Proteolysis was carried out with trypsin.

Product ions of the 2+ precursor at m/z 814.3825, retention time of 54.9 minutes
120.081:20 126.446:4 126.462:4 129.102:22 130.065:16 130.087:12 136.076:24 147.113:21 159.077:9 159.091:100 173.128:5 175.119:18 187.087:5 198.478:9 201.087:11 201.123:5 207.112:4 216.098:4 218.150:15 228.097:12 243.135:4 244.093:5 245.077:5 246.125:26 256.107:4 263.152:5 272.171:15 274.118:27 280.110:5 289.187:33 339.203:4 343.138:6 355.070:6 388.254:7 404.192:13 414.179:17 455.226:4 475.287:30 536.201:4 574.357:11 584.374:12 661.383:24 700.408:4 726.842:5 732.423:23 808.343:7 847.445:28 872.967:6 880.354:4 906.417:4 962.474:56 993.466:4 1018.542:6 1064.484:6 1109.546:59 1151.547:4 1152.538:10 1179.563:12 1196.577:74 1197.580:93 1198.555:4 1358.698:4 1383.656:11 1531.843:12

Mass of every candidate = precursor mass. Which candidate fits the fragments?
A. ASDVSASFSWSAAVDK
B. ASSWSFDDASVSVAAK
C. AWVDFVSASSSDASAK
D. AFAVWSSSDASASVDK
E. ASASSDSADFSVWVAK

Pick B, ASSWSFDDASVSVAAK.

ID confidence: very strong
Matched peaks: [(120.081, "immonium F"), (129.102, "y1-H2O"), (130.087, "y1-NH3"), (147.113, "y1"), (159.077, "b2"), (159.091, "immonium W"), (201.123, "y2-NH3"), (218.150, "y2"), (228.097, "b3-H2O"), (246.125, "int. SW-CO"), (256.107, "int. SW-H2O"), (274.118, "int. SW"), (289.187, "y3"), (388.254, "y4"), (414.179, "b4-H2O"), (475.287, "y5"), (574.357, "y6"), (661.383, "y7"), (726.842, "y14-NH3^2"), (732.423, "y8"), (847.445, "y9"), (962.474, "y10"), (1109.546, "y11"), (1179.563, "y12-NH3"), (1196.577, "y12"), (1197.580, "y12 13C")]